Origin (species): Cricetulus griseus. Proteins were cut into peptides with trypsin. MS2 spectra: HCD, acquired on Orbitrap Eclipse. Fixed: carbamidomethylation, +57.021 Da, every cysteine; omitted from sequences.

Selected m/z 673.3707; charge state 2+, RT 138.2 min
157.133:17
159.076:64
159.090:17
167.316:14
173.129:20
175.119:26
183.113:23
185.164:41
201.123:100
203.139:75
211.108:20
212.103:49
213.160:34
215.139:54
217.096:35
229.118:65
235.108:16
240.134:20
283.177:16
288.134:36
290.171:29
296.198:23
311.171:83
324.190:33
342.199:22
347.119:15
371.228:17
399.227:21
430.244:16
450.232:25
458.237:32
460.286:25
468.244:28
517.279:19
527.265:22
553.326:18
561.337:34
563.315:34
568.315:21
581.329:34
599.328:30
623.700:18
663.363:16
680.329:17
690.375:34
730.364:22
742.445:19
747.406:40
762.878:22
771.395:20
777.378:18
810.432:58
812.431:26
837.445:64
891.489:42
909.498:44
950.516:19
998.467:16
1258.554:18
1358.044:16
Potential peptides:
- EVLGSLPNVFSAL [firm]
Mods: none; Formula: C62H100N14O19; Error: -1.5 ppm; Cleavages seen: 8 of 12; Specificity: one end was not made by the enzyme; Order taken from the database: E1-V2, S5-L6, P7-N8, A12-L13
Matched peaks:
201.123 a2
203.139 y2
211.108 b2-H2O
229.118 b2
290.171 y3
311.171 internal PNV
324.190 b3-H2O
342.199 b3
371.228 a4
399.227 b4
458.237 internal PNVF
468.244 b5-H2O
581.329 b6-H2O
730.364 y7-NH3
747.406 y7
810.432 b8
891.489 b9-H2O
909.498 b9